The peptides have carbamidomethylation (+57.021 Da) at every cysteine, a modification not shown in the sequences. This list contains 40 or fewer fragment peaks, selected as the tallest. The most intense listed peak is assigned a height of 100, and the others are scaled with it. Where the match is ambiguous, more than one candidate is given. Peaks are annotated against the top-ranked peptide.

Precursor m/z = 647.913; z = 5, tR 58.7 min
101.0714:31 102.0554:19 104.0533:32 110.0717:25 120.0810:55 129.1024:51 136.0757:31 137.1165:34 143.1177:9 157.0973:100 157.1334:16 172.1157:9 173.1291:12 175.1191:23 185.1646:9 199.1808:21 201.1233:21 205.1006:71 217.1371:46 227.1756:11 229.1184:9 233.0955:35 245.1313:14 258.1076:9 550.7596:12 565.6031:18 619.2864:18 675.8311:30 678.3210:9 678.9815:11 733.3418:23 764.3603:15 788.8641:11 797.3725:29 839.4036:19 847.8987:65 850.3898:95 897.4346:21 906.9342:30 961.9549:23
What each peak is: 101.0714: Q immonium, 102.0554: E immonium, 104.0533: M immonium, 110.0717: H immonium, 120.0810: F immonium, 136.0757: Y immonium, 173.1291: int. VT-CO, 175.1191: y1, 199.1808: int. LI-CO, 201.1233: int. VT, 205.1006: a2, 217.1371: int. ML-CO, 227.1756: int. LI, 229.1184: int. DL, 233.0955: b2, 245.1313: int. ML, 258.1076: int. QE, 550.7596: y8++, 565.6031: y13+++, 619.2864: y9++, 675.8311: y10++, 733.3418: y11++, 788.8641: y12-NH3++, 797.3725: y12++, 847.8987: y13++, 897.4346: y14++, 961.9549: y15++
Ranking:
1. TMLITHMQDLQEVTQDLHYENFRSER via the M+1 peak - probable
Modifications: none
Chemical formula: C138H216N40O46S2
Monoisotopic mass: 3233.5234 Da
Share of listed intensity explained: 64%
Backbone bonds with an ion: 10 of 25
Organism: Homo sapiens

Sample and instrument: This sample is of Homo sapiens origin. Sample details: material: cell lysate; method: SILAC, Q Exactive; silac pair: MCF-10A vs MCF-7. Enzymatic digestion was performed using trypsin. Ion dissociation was performed by HCD.